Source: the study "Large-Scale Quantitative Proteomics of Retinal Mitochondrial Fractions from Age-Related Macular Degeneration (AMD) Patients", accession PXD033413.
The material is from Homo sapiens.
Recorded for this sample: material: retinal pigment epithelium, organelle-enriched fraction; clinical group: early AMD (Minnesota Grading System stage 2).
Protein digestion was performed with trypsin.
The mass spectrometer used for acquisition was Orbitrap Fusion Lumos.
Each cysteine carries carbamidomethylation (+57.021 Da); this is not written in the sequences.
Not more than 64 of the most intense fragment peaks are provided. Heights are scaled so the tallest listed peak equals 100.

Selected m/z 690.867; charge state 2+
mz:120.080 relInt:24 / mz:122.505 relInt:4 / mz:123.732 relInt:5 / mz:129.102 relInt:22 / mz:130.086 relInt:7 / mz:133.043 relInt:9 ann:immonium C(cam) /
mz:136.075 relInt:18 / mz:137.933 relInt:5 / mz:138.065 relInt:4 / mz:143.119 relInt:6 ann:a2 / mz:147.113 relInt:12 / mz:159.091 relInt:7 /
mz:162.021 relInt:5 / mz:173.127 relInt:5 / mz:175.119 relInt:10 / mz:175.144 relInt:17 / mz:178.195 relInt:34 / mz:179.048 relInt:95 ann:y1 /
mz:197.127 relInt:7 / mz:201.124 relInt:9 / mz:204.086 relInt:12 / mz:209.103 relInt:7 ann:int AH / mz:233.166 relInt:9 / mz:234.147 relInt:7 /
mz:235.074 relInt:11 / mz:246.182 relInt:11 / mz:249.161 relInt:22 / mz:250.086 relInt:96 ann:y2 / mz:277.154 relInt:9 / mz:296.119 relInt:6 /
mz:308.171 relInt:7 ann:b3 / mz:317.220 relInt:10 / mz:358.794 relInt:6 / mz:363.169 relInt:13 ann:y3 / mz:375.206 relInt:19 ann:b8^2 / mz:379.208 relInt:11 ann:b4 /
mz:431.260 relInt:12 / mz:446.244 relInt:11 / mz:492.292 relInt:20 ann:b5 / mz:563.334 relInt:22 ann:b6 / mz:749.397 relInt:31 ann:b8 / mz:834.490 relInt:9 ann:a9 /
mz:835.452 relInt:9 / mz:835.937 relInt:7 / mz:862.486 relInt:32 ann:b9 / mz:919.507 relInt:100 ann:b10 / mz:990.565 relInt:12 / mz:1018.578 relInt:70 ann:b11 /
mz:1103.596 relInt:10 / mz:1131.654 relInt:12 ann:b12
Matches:
  VAHALAEGLGVIAC - firm, 99%
Modifications: only the fixed ones
Molecular formula: C60H101N17O18S
Theoretical neutral mass: 1379.7231 Da
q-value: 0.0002
Protein match: Triosephosphate isomerase (TPI1, P60174)
Protein's organism: Homo sapiens
Precursor neutral mass: 1379.719 Da
Specificity: one end was not made by the enzyme
Residues whose order the peaks leave open: V1-H3, E7-G8